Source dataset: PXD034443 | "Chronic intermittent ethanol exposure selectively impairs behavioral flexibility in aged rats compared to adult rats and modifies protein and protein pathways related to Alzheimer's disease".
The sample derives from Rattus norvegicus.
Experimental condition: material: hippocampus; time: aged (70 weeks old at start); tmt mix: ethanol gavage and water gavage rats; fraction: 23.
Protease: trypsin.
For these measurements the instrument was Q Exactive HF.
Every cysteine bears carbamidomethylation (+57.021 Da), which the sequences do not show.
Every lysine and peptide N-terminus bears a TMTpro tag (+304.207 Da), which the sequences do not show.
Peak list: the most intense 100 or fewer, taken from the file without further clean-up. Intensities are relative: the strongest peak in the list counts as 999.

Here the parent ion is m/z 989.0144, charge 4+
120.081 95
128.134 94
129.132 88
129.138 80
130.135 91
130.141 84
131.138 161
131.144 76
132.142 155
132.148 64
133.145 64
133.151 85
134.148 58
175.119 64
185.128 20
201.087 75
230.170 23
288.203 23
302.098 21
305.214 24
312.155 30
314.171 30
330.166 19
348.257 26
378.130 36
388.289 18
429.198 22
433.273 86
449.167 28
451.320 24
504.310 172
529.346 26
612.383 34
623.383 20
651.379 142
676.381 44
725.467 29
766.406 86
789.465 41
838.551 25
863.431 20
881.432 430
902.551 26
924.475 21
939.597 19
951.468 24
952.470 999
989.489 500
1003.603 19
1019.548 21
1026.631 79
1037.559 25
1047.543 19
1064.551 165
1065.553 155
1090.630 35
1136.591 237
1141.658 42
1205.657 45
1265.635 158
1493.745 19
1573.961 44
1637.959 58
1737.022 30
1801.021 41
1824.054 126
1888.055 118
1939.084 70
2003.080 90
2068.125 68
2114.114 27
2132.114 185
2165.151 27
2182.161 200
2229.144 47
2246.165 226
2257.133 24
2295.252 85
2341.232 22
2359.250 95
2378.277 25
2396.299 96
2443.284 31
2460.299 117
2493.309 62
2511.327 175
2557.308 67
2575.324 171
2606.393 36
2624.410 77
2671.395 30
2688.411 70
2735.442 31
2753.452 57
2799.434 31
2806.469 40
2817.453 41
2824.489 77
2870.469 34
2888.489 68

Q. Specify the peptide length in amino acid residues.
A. 29 amino acid residues.

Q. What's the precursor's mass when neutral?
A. Mass (neutral) 3952.028 Da, computed as (m/z − 1.00728) × 4.

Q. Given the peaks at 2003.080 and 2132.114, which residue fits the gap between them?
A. The difference is 129.034, which corresponds to glutamate (E), residue mass 129.043.

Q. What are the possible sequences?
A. QAFDDAIAELDTLNEDSYKDSTLIM(ox)QLLR, confident, 99%

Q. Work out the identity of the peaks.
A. 952.470 b6, 881.432 b5, 1136.591 b8, 2246.165 y16, 2182.161 y16-CH4SO, 2132.114 y15, 2511.327 y19-CH4SO, 504.310 b2, 2575.324 y19, 131.138 reporter ion, 1265.635 b9, 132.142 reporter ion, 651.379 b3, 1824.054 y13-CH4SO, 1888.055 y13, 2460.299 y18, 2396.299 y18-CH4SO, 120.081 immonium F, 2359.250 y17, 128.134 reporter ion, 130.135 reporter ion, 2003.080 y14, 129.132 reporter ion, 433.273 b1, 766.406 b4, 2295.252 y17-CH4SO, 133.151 reporter ion, 130.141 reporter ion, 129.138 reporter ion, 1026.631 y9-CH4SO, 2624.410 y20-CH4SO, 2824.489 y22-CH4SO, 131.144 reporter ion, 201.087 internal-AE, 2688.411 y20, 1939.084 y14-CH4SO, 2888.489 y22, 2068.125 y15-CH4SO, 2557.308 y19-H2O, 133.145 reporter ion, 132.148 reporter ion, 175.119 y1, 1637.959 y11, 134.148 reporter ion, 2753.452 y21-CH4SO, 2229.144 y16-NH3, 1205.657 y10, 1573.961 y11-CH4SO, 676.381 y5, 1141.658 y10-CH4SO, 789.465 y6, 2817.453 y21, 1801.021 y12, 378.130 internal-FDD, 1090.630 y9, 612.383 y5-CH4SO, 2870.469 y22-H2O, 2799.434 y21-H2O, 2443.284 y18-NH3, 2671.395 y20-NH3, 312.155 internal-LDT-H2O, 314.171 internal-IAE, 1737.022 y12-CH4SO, 725.467 y6-CH4SO, 449.167 internal-AFDD, 2114.114 y15-H2O, 529.346 y4, 902.551 y7, 838.551 y7-CH4SO, 305.214 tag ion, 288.203 y2, 2341.232 y17-H2O, 429.198 internal-AELD, 924.475 a6, 302.098 internal-DDA, 623.383 a3, 185.128 internal-AI, 939.597 y8-CH4SO, 1003.603 y8, 330.166 internal-LDT, 1047.543 b7-H2O, 1493.745 b11

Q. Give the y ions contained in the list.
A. y1, y2, y4, y5, y6, y7, y8, y9, y10, y11, y12, y13, y14, y15, y16, y17, y18, y19, y20, y21 and y22.

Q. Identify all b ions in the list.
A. b1, b2, b3, b4, b5, b6, b8, b9 and b11.

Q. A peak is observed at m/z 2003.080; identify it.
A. What appears at m/z 2003.080 is y14, namely the last 14 residues (DSYKDSTLIMQLLR), charge 1+.

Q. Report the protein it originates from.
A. 14-3-3 protein eta (Ywhah, P68511), residues 199 to 227.